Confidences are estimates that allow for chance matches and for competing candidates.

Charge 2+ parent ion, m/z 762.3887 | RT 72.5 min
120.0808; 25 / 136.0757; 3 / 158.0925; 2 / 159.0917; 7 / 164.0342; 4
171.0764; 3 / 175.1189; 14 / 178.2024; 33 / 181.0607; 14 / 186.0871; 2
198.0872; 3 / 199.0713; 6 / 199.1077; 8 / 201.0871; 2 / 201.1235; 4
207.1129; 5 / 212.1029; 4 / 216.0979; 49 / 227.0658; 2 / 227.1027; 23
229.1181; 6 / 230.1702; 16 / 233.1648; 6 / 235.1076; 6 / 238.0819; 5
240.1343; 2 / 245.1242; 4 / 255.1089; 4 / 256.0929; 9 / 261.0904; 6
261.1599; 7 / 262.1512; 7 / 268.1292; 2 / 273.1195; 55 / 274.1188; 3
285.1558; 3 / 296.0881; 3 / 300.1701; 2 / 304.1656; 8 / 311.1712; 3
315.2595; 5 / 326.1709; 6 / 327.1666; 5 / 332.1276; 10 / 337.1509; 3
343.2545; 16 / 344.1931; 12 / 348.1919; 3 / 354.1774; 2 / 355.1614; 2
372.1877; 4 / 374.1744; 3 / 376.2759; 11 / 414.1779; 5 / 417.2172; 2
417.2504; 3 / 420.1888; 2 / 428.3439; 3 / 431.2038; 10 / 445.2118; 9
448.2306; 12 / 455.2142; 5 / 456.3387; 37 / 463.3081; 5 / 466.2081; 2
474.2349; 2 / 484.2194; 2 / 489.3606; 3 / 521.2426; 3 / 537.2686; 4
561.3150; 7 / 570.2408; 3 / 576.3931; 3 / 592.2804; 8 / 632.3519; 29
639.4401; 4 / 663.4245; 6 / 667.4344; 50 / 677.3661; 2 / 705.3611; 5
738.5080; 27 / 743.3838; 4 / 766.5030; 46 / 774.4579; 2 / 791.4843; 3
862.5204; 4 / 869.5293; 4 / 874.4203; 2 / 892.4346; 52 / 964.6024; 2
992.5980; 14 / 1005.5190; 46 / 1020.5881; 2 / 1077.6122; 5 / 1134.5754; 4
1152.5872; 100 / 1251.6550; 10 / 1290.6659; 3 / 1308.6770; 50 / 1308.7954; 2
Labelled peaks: 120.0808 imm F, 158.0925 y1-NH3, 159.0917 imm W, 175.1189 y1, 186.0871 int(QG), 198.0872 b2-H2O, 199.0713 b2-NH3, 201.0871 int(EA), 216.0979 b2, 233.1648 int(FL-CO), 245.1242 a3, 255.1089 b3-H2O, 256.0929 b3-NH3, 261.0904 int(ME), 261.1599 int(FL), 262.1512 y2, 273.1195 b3, 274.1188 int(WS), 285.1558 int(QGV), 300.1701 int(IW), 304.1656 int(GVF), 332.1276 int(MEA), 344.1931 a4, 354.1774 b4-H2O, 355.1614 b4-NH3, 372.1877 b4, 374.1744 int(LME), 417.2504 int(GVFL), 431.2038 y3-NH3, 445.2118 int(LMEA), 448.2306 y3, 521.2426 int(FLME), 561.3150 y4, 743.3838 y6-H2O, 874.4203 b8-H2O, 1005.5190 y8, 1134.5754 y9-H2O, 1152.5872 y9, 1251.6550 y10, 1290.6659 y11-H2O, 1308.6770 y11
Likeliest peptide: SQGVFLMEAIWSR (prob. 0.99)
PTMs: none; Elemental formula: C69H106N18O19S; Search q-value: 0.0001

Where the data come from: The analysed material came from Mus musculus. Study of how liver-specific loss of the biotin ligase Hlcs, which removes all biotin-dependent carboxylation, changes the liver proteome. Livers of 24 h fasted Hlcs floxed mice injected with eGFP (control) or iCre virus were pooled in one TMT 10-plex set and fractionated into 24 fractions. Recorded for this sample: run type: fraction series; material: liver; genotype: Hlcs floxed; time: 24 h fasted; tmt mix: eGFP-injected control and iCre-injected Hlcs liver knockout; fraction: 5. The proteins had been digested by trypsin. Instrument: Orbitrap Fusion Lumos; fragmentation: HCD.